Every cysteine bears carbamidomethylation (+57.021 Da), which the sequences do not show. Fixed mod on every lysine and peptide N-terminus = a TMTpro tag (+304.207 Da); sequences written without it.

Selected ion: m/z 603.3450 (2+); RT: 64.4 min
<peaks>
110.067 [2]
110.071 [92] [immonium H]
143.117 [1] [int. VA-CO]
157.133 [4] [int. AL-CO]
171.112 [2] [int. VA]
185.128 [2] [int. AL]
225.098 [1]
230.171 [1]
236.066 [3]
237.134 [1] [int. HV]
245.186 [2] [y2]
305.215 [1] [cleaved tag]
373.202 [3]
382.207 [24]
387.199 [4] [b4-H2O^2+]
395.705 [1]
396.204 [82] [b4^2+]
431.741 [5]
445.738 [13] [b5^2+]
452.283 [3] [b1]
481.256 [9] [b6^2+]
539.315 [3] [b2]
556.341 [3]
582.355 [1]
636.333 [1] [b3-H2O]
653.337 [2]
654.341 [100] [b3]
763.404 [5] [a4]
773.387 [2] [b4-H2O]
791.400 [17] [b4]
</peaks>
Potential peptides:
  FSDHVALL | 0.99
Molecular formula: C50[13C]7H89N11[15N]2O15
Matched intensity: 88%
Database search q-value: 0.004
Source protein: ATP-dependent RNA helicase A (DHX9, Q08211)
Protein's organism: Homo sapiens
Precursor neutral mass: 1204.675 Da
Termini: one end was not made by the enzyme
Residues the ladder does not order: none

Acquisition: This sample is of Homo sapiens origin. Conditions of this sample: material: cells. Peptides were produced with trypsin as the protease. Fragmentation | HCD.